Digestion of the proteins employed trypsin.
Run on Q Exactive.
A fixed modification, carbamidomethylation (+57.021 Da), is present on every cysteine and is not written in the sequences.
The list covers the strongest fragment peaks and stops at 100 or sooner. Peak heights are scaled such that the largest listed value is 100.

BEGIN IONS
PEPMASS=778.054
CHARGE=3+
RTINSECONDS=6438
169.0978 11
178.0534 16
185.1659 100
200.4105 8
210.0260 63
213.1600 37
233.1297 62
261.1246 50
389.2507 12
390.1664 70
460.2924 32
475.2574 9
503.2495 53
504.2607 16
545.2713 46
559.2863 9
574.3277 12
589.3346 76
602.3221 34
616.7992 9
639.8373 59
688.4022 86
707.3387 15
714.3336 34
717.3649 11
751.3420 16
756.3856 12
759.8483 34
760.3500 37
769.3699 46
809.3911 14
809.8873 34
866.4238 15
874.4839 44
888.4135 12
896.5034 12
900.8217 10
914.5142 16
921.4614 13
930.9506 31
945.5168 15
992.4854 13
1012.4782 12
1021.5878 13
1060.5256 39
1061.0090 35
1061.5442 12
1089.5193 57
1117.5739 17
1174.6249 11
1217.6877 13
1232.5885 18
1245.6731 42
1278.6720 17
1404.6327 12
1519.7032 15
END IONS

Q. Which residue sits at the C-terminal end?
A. Lysine, symbol K.

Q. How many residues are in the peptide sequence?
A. Its length is 22 residues.

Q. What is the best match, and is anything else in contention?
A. LVPYEIVNGDN[Deamidated]GDAWVEAGGKK
Assignment confidence: 0.98

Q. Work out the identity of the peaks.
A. y4 389.2507; y5 460.2924; y6 589.3346; y7 688.4022; y8 874.4839; y9 945.5168; y10 1060.5256; y11 1117.5739; y11 2+ 559.2863; y12 1232.5885; y12 2+ 616.7992; y14 1404.6327; y15 2+ 759.8483; y16 2+ 809.3911; y20 3+ 707.3387; b2 213.1600; b5 602.3221; y15-NH3 2+ 751.3420; a2 185.1659; a5 574.3277; int(PYE) 390.1664; int(PYEI) 503.2495; y15 2+ iso1 760.3500